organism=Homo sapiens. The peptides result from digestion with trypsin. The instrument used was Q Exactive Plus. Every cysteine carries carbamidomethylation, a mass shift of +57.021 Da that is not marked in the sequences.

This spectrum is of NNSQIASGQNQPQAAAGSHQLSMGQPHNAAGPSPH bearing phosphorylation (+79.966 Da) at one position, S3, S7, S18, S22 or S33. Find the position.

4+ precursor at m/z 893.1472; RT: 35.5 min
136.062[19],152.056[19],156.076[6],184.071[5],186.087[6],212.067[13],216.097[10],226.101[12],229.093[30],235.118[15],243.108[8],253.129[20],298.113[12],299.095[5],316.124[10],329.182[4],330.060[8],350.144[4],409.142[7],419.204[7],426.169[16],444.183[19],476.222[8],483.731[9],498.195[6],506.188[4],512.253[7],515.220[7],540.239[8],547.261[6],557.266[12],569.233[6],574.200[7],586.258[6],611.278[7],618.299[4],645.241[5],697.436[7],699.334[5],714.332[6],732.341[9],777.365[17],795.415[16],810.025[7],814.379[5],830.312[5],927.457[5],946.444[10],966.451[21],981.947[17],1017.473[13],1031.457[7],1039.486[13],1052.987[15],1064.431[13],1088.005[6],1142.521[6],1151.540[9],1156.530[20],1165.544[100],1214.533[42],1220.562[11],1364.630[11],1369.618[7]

For y5 at 574.200, y8 at 830.312 and y10 at 1064.431, S33 gives a match and placement on S22 gives none. There is a fit between y5 at 574.200, y8 at 830.312 and y10 at 1064.431 and S33, and none between y5 at 574.200, y8 at 830.312 and y10 at 1064.431 and S18. Compatible with y24^3 at 810.025, y10 at 1064.431 and y24^2 at 1214.533: S33. Not compatible: S7. Assigned site S33: NNSQIASGQNQPQAAAGSHQLSMGQPHNAAGPS(+79.97)PH.

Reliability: 99%
Ion assignments: 156.08 = y1, 186.09 = GQ internal, 212.07 = b2-NH3, 216.10 = SQ internal, 229.09 = b2, 235.12 = y2-H2O, 243.11 = QN internal, 253.13 = y2, 298.11 = b3-H2O, 299.10 = b3-NH3, 316.12 = b3, 329.18 = SQI internal, 419.20 = y4-H3PO4, 426.17 = b4-H2O, 444.18 = b4, 476.22 = y5-H3PO4, 483.73 = y10-H3PO4^2, 540.24 = b5-NH3, 547.26 = y6-H3PO4, 557.27 = b5, 574.20 = y5, 611.28 = b6-NH3, 618.30 = y7-H3PO4, 645.24 = y6, 732.34 = y8-H3PO4, 810.03 = y24^3, 830.31 = y8, 966.45 = y10-H3PO4, 981.95 = y20-H3PO4^2, 1017.47 = y21-H3PO4^2, 1052.99 = y22-H3PO4^2, 1064.43 = y10, 1142.52 = b11, 1151.54 = y12-H3PO4, 1165.54 = y24-H3PO4^2, 1214.53 = y24^2